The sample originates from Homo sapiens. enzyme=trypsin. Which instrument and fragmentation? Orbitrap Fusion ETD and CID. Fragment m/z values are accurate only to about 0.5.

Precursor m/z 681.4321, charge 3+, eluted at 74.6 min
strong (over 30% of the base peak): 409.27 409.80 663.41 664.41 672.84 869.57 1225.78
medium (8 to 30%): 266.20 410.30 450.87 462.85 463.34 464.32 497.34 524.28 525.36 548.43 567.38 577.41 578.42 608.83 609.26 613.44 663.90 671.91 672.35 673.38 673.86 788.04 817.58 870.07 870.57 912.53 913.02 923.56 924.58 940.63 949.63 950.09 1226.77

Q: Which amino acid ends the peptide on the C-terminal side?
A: That is lysine (K).

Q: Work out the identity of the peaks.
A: y2 +PK[iTRAQ8plex] at 548.43 | y4 +LR at 817.58 | y4^2 at 409.27 | b2^2 +[iTRAQ8plex]-YK[iTRAQ8plex] at 450.87 | b5 +PLD at 1225.78 | b5^2 at 613.44 | b5 isotope at 1226.77

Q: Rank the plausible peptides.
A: {"[iTRAQ8plex]-YK[iTRAQ8plex]PLDLRPK[iTRAQ8plex]": "confident"}

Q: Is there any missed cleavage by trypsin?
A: No, none.

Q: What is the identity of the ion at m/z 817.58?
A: m/z 817.58 is identified as y4, representing the last 4 residues (LRPK), charge 1+.

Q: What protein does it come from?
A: Large ribosomal subunit protein uL29 (RPL35, P42766), residues 78 to 86.